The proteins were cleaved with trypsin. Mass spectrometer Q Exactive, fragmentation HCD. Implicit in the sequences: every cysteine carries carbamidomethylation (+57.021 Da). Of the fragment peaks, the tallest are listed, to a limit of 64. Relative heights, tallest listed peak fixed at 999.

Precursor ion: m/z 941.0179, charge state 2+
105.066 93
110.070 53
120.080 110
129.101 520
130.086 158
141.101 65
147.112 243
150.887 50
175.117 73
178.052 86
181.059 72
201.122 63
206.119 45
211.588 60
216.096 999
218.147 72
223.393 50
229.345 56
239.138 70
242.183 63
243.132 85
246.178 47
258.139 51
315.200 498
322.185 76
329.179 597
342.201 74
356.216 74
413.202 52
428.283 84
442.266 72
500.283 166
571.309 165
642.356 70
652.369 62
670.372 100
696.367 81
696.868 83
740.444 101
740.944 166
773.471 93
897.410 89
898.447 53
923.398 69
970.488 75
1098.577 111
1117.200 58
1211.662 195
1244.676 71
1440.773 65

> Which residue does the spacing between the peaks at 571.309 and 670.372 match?
The spacing comes out at 99.063. That corresponds to valine (V), residue mass 99.068.

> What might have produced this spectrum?
SQLIEVIKEAQAAGGAPAK
Assignment confidence: 0.99

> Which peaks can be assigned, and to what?
129.101 → y1-H2O
130.086 → y1-NH3
147.112 → y1
201.122 → y2-NH3
216.096 → b2
218.147 → y2
242.183 → internal IK
243.132 → internal IE
315.200 → y3
329.179 → b3
342.201 → internal IEV
356.216 → internal LIE
442.266 → b4
500.283 → y6
571.309 → b5
642.356 → y8
652.369 → b6-H2O
670.372 → b6
970.488 → y11
1098.577 → y12
1211.662 → y13